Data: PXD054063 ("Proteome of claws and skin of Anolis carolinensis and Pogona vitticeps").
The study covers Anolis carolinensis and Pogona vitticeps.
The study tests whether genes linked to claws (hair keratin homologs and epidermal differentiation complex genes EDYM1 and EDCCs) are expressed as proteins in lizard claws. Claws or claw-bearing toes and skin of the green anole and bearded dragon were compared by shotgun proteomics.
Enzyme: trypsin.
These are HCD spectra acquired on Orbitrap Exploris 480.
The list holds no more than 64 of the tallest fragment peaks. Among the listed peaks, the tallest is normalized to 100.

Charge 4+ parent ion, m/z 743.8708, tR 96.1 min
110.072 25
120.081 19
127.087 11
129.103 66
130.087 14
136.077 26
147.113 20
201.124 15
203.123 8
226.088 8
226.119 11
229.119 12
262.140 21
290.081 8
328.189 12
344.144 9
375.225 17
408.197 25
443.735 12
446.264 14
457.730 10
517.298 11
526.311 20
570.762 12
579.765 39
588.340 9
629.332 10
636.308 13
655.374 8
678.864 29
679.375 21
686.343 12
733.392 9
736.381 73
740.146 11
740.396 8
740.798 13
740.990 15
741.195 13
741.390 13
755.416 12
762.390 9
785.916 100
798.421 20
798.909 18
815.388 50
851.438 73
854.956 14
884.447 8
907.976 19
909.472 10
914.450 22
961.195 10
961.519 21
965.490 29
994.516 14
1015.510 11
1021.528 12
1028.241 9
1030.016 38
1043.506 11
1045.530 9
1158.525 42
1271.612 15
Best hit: QRLQC[Carbamidomethyl]EVEDLMVDVERANAQAAALDK
Conf.: 99%
Modifications: carbamidomethylation on C5; Formula: C122H206N38O44S2; Bond coverage: 17 of 25; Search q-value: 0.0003
Peak assignments: {"147.113": "y1", "262.140": "y2", "375.225": "y3", "446.264": "y4", "517.298": "y5", "588.340": "y6", "629.332": "y12++", "678.864": "y13++", "736.381": "y14++", "785.916": "y15++", "851.438": "y16++", "907.976": "y17++", "965.490": "y18++", "1030.016": "y19++", "526.311": "b4", "686.343": "b5", "815.388": "b6", "408.197": "b6++", "914.450": "b7", "457.730": "b7++", "1043.506": "b8", "1158.525": "b9", "579.765": "b9++", "1271.612": "b10", "636.308": "b10++", "129.103": "y1-H2O", "130.087": "y1-NH3", "884.447": "y9-NH3", "570.762": "b9-H2O++", "201.124": "EV-CO internal", "229.119": "EV internal", "290.081": "C[Carbamidomethyl]E internal", "344.144": "VED internal"}